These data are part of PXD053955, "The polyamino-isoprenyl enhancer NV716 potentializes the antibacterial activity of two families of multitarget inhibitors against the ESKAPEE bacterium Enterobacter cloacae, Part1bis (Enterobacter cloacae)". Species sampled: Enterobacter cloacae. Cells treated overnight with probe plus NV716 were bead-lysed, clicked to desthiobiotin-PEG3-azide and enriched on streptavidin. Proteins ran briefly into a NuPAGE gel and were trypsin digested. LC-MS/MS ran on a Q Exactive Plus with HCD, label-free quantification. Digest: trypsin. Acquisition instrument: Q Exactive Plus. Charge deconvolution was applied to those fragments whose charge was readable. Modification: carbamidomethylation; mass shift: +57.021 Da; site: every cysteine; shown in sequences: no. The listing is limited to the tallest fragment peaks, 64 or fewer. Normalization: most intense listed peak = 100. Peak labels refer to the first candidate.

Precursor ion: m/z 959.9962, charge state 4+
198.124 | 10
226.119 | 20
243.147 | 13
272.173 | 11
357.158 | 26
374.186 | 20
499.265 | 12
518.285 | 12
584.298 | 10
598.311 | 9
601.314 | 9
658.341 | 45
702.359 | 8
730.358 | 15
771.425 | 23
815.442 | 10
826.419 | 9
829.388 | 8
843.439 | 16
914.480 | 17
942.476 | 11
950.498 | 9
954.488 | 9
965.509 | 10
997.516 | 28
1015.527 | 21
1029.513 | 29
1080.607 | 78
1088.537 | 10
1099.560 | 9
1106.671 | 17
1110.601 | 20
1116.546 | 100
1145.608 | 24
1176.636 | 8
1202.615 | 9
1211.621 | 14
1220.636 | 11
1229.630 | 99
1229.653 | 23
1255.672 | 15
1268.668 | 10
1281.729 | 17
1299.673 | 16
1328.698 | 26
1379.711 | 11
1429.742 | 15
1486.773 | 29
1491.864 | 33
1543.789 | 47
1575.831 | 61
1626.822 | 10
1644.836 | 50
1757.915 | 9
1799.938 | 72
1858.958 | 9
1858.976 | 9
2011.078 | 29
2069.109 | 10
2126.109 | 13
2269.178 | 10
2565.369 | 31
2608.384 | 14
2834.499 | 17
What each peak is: 1145.608: y10, 1379.711: y12, 1575.831: y14, 2011.078: y18, 2126.109: y19, 1220.636: y21²⁺, 1229.630: b21²⁺, 843.439: y15-H2O²⁺, 1211.621: y21-H2O²⁺
Candidate: YIGPEVPK[+43.0058]EDLIWQDPLPQPVFSPSKEDIESLK, 0.30 or [+43.0058]-YIGPEVPKEDLIWQDPLPQPVFSPSKEDIESLK, 0.10
Same sequence; the site is what is uncertain.